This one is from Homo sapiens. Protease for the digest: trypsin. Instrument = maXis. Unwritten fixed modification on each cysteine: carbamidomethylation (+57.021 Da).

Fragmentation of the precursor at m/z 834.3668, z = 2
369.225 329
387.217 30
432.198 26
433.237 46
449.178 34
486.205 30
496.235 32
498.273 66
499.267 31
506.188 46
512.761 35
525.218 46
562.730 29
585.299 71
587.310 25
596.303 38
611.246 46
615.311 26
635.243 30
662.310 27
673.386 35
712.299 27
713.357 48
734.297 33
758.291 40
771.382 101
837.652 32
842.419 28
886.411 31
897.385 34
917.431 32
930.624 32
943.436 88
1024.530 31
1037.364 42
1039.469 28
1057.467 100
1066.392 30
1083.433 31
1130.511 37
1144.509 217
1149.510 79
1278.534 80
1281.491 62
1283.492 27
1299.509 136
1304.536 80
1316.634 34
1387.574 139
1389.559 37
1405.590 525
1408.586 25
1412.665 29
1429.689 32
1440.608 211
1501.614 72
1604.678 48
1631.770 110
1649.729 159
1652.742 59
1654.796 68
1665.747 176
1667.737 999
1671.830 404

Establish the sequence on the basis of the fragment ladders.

The precursor m/z of 834.3668 at charge 2+ translates to a neutral mass of 1666.719 Da.

y ladder from the C-terminus, baseline water + proton = 19.018:
y? 369.225: +350.207 = a gap, left open
y? 498.273: +129.048 = E
y? 585.299: +87.026 = S
y? 771.382: +186.083 = W
y? 886.411: +115.029 = D
y? 943.436: +57.025 = G
y? 1057.467: +114.031 = N
y? 1144.509: +87.042 = S
y? 1304.536: +160.027 = C(+57.02)
y? 1405.590: +101.054 = T
Taking the last y ion from MH+ leaves 262.14 = a gap that may be V + Y (this step gives no order)

Beginning at a proton (1.007), read the b ions from the N-terminus:
b? 611.246: +610.239 = a gap, left open
b? 1083.433: +472.187 = a gap, left open
b? 1299.509: +216.076 = a gap that may be D + T, or E + S (this step gives no order)
What is left from the last b ion to MH+ less water: 350.21 = a gap, left open

Reading, N- to C-terminus: [262.14 Da]TCSNGDWSE[350.207 Da] (unresolved stretches are given as masses).

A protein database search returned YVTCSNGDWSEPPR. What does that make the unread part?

262.14 = YV (calculated 262.132)
350.207 = PPR (calculated 350.207)
The peptide's calculated mass is 1666.705 Da.

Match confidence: probable
Ions assigned: 369.225 y3; 498.273 y4; 585.299 y5; 611.246 b5; 771.382 y6; 886.411 y7; 943.436 y8; 1039.469 y9-H2O; 1057.467 y9; 1066.392 b9-NH3; 1083.433 b9; 1144.509 y10; 1281.491 b11-H2O; 1299.509 b11; 1304.536 y11; 1387.574 y12-H2O; 1405.590 y12